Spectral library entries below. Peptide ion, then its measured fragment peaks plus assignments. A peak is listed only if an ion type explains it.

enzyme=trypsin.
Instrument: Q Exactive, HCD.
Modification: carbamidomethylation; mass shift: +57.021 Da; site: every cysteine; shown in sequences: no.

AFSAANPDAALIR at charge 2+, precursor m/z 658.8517
120.081 244 imm(F)
131.081 35 internal SA-CO
141.066 32 internal SA-H2O
143.082 18 internal AA
159.076 97 internal SA
175.119 86 y1+
186.086 32 internal AN
191.118 356 a2+
212.102 41 internal NP
217.097 18 internal FS-H2O
219.112 210 b2+
230.113 82 internal SAA
235.107 20 internal FS
257.123 35 internal AAN
283.140 59 internal ANP
288.134 194 b3-H2O+
288.202 33 y2+
306.144 162 b3+
344.157 53 internal SAAN
349.186 25 a4+
359.171 170 b4-H2O+
377.182 76 b4+
378.224 63 y7++
398.167 21 internal ANPD
401.285 31 y3+
420.224 27 a5+
430.208 52 b5-H2O+
435.245 32 y8++
448.218 57 b5+
472.324 43 y4+
543.360 208 y5+
544.254 20 b6-H2O+
545.237 32 b6-NH3+
562.258 28 b6+
650.342 17 p-NH3++
738.418 17 y7-NH3+
755.440 999 y7+
852.454 36 y8-NH3+
869.482 418 y8+
940.519 307 y9+
1011.557 118 y10+
1098.590 246 y11+
P(correct): 99%

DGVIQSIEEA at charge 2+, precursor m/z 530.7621
84.045 211 imm(E-H2O)
86.097 999 imm(L/I)
90.055 348 y1+
101.071 50 imm(Q)
102.055 355 imm(E)
173.055 67 b2+
201.087 659 y2-H2O+
219.098 93 y2+
244.129 132 a3+
272.124 461 b3+
311.172 72 internal IQS-H2O
312.155 40 internal SIE-H2O
329.181 66 internal IQS
330.128 102 y3-H2O+
330.166 39 internal SIE
348.139 61 y3+
372.178 18 internal IEE
385.207 116 b4+
458.223 40 internal QSIE
459.209 60 internal SIEE
513.267 41 b5+
582.288 52 b6-H2O+
600.297 73 b6+
695.364 41 b7-H2O+
P(correct): 99%